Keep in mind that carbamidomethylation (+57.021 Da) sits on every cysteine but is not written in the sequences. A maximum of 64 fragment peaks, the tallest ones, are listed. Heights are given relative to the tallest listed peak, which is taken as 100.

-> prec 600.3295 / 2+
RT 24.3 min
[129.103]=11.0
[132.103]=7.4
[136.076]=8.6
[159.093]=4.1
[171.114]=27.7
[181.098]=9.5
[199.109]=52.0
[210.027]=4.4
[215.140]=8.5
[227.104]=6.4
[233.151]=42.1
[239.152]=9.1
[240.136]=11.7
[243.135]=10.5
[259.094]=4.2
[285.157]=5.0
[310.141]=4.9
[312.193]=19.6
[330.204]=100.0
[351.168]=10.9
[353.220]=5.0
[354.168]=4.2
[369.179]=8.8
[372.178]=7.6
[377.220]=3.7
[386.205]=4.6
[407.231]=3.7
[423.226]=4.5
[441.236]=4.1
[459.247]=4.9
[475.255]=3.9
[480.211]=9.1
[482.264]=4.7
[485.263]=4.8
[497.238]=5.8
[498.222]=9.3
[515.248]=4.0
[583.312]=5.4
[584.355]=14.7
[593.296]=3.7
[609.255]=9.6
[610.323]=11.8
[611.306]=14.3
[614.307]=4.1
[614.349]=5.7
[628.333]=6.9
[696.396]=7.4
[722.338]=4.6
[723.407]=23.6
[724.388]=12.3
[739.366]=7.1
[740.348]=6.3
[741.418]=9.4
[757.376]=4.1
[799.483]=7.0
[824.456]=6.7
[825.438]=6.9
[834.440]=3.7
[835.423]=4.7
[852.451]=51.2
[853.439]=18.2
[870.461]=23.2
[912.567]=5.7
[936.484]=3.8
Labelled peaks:
m/z 132.10: y1
m/z 171.11: internal-PT-CO
m/z 181.10: internal-PT-H2O
m/z 199.11: internal-PT
m/z 215.14: y2-H2O
m/z 227.10: internal-EP
m/z 233.15: y2
m/z 239.15: b2-H2O
m/z 240.14: b2-NH3
m/z 243.14: internal-EL
m/z 259.09: internal-EE
m/z 312.19: y3-H2O
m/z 330.20: y3
m/z 354.17: internal-EEL-H2O
m/z 369.18: b3-NH3
m/z 372.18: internal-EEL
m/z 386.21: b3
m/z 441.24: y4-H2O
m/z 459.25: y4
m/z 475.26: b8-H2O++
m/z 485.26: internal-EELL
m/z 497.24: b4-H2O
m/z 498.22: b4-NH3
m/z 515.25: b4
m/z 610.32: b5-H2O
m/z 611.31: b5-NH3
m/z 628.33: b5
m/z 723.41: b6-H2O
m/z 724.39: b6-NH3
m/z 741.42: b6
m/z 852.45: b7-H2O
m/z 853.44: b7-NH3
m/z 870.46: b7
Call: QKEELLEPTL, probability 0.99
Modified residues: none
Formula: C53H90N12O19
Precursor mass error: -0.1 ppm
Matched intensity: 74%
Backbone bonds with an ion: 7 of 9
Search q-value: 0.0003
From protein: DNA-directed RNA polymerase subunit beta' (rpoC, Q1Q127)
Protein positions: 1360-1369
Order not shown by the fragments: Q1-E3

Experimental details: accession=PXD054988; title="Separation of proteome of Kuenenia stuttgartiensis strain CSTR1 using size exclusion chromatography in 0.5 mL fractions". The analysed material came from Candidatus Kuenenia stuttgartensis. Sample details: run type: fraction series; strain: CSTR1; material: cell extract; extract: size exclusion fraction F3 (0.5 mL); fraction: F3. Protein cleavage by trypsin. Fragment spectra were generated by HCD and measured on Orbitrap Fusion.